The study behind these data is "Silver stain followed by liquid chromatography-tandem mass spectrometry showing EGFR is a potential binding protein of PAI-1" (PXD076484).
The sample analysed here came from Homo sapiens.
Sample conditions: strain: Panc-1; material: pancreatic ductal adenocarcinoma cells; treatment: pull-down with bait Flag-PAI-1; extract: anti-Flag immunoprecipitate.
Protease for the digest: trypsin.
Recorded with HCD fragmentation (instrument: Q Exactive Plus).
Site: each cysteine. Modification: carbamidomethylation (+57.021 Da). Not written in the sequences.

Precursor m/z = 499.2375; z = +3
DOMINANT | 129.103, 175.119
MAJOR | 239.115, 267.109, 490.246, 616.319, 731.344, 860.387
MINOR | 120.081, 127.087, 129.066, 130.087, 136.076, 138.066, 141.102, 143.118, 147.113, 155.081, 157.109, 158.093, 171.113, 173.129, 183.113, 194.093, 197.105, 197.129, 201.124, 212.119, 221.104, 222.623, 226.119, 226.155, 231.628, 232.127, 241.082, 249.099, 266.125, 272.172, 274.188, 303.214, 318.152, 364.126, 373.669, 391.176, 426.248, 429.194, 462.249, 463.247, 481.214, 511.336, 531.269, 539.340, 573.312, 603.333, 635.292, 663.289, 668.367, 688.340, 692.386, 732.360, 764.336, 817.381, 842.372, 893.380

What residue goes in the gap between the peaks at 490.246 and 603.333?
The separation is 113.087, consistent with leucine or isoleucine (L/I) at residue mass 113.084.

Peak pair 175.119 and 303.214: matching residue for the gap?
Spacing 128.095 -> lysine (K), residue mass 128.095.

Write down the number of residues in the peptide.
12 residues in total.

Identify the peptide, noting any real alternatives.
RM[Oxidation]SVIEEGDCKR
Confidence: confident
Competing matches: n/a

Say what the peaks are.
y(1)-H2O at 157.109, y(1)-NH3 at 158.093, y(1) at 175.119, y(3)++ at 232.127, y(2) at 303.214, y(5)++ at 318.152, y(6)-H2O++ at 373.669, b(3) at 391.176, b(4)-CH4SO at 426.248, a(4) at 462.249, y(3) at 463.247, b(4) at 490.246, b(5) at 603.333, y(5) at 635.292, y(6) at 764.336, y(7) at 893.380

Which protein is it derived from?
Glycogen phosphorylase, brain form (PYGB, P11216), residues 428 to 439.